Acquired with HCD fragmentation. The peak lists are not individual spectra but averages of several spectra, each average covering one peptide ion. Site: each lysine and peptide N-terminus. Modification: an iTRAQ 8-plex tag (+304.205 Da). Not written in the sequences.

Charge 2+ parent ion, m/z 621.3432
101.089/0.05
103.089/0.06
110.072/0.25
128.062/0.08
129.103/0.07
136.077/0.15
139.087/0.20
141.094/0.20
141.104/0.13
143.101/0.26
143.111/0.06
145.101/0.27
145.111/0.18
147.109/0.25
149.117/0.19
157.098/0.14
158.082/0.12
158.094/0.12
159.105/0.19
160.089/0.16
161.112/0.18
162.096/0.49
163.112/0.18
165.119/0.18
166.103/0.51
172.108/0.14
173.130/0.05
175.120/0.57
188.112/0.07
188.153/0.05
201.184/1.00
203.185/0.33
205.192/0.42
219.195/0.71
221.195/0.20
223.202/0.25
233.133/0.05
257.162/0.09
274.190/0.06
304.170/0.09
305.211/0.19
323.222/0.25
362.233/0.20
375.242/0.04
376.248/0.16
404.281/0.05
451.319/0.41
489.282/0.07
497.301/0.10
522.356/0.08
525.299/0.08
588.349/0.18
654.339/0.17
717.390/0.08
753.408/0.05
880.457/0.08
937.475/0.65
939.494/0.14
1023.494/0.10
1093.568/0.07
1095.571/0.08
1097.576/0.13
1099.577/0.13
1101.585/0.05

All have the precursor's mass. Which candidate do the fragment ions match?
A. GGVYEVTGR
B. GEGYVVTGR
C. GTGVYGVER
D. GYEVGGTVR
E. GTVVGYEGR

D; GYEVGGTVR.

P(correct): 99%
Identified fragments:
175.12,y_1
274.19,y_2
375.24,y_3
489.28,y_5
588.35,y_6
717.39,y_7
880.46,y_8
362.23,b_1
525.30,b_2
654.34,b_3
753.41,b_4
158.09,y_1-NH3
257.16,y_2-NH3
497.30,a_2
136.08,imm. Y
305.21,cleaved tag